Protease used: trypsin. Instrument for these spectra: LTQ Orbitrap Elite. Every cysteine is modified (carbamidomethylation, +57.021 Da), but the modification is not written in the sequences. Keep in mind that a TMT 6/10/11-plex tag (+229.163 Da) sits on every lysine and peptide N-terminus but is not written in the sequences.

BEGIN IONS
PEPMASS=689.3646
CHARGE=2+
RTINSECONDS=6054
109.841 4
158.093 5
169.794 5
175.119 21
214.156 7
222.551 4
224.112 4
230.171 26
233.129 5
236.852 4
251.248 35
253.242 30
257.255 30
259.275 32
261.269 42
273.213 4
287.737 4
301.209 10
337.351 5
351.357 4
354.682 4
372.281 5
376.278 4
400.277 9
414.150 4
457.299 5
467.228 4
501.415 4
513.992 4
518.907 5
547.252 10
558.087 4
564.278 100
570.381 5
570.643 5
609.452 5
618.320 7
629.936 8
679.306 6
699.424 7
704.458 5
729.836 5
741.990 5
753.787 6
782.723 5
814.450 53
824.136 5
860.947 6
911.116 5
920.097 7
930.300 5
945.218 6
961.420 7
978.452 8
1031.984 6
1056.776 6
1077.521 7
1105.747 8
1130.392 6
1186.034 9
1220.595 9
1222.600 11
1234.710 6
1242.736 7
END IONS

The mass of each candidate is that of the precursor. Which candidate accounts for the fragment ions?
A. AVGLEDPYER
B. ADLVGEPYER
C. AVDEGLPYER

The answer is A, AVGLEDPYER. How many b and y ions match? 12 for A, 6 for B and 8 for C.

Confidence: 0.99
Assignments:
158.09,y1-NH3
175.12,y1
230.17,intact tag
273.21,a1
301.21,b1
372.28,a2
400.28,b2
457.30,b3
467.23,y3
547.25,y4-NH3
564.28,y4
570.38,b4
679.31,y5
699.42,b5
814.45,b6
961.42,y8-NH3
978.45,y8
1077.52,y9